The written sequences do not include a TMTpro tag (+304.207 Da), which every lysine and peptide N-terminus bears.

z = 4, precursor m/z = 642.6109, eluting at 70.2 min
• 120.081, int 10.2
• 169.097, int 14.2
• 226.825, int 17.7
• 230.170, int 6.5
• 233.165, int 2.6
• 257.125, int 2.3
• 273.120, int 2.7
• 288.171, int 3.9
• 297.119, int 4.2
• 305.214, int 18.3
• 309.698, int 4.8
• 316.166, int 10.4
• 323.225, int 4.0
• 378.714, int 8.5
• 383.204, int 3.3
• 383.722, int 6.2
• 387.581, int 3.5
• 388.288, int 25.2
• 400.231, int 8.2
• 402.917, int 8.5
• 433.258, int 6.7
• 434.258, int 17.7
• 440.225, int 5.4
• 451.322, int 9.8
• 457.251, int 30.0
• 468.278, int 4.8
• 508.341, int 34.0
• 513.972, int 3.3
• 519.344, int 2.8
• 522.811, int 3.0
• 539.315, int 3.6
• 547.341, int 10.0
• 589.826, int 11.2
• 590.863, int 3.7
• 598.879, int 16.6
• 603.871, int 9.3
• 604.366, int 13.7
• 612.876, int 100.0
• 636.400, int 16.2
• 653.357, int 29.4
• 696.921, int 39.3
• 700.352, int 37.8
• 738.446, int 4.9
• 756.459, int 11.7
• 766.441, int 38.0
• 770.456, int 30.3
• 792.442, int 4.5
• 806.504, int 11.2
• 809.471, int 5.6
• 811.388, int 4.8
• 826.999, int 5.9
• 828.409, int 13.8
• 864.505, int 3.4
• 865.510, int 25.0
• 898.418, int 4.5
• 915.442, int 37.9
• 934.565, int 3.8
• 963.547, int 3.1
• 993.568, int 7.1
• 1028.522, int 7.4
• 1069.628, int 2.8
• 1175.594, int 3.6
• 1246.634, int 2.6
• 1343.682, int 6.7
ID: EIGSTKPAFISQGWGPQR
Chance of being right: 0.99
Also possible: nothing close
Modified residues: only the fixed ones
Chemical formula: C104[13C]14H185N27[15N]4O32
Neutral mass: 2566.414 Da
Residues the ladder does not order: S4-T5, G13-W14, P16-R18
Fragment assignments: 400.231 = y3 +PQR | 457.251 = y4 +G | 700.352 = y6 +GW | 828.409 = y7 +Q | 915.442 = y8 +S | 1028.522 = y9 +I | 1175.594 = y10 +F | 1246.634 = y11 +A | 1343.682 = y12 +P | 434.258 = b1 +E | 547.341 = b2 +I | 604.366 = b3 +G | 792.442 = b5 +ST | 612.876 = b6(2+) +K | 696.921 = b8(2+) +PA | 770.456 = b9(2+) +F | 826.999 = b10(2+) +I | 383.204 = y3-NH3 | 440.225 = y4-NH3 | 811.388 = y7-NH3 | 898.418 = y8-NH3 | 603.871 = b6-H2O(2+) | 519.344 = a2 | 169.097 = int(PA) | 273.120 = int(SQG) | 316.166 = int(PAF) | 120.081 = imm F | 305.214 = tag ion
Probably co-isolated: YANLVQQGLQGK (3+), giving 451.322 = y1 | 508.341 = y2 | 539.315 = b2 | 636.400 = y3 | 653.357 = b3 | 766.441 = b4 | 806.504 = y5 | 865.510 = b5 | 934.565 = y6 | 993.568 = b6

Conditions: Protease for the digest: trypsin. Instrument of acquisition: Orbitrap Fusion Lumos.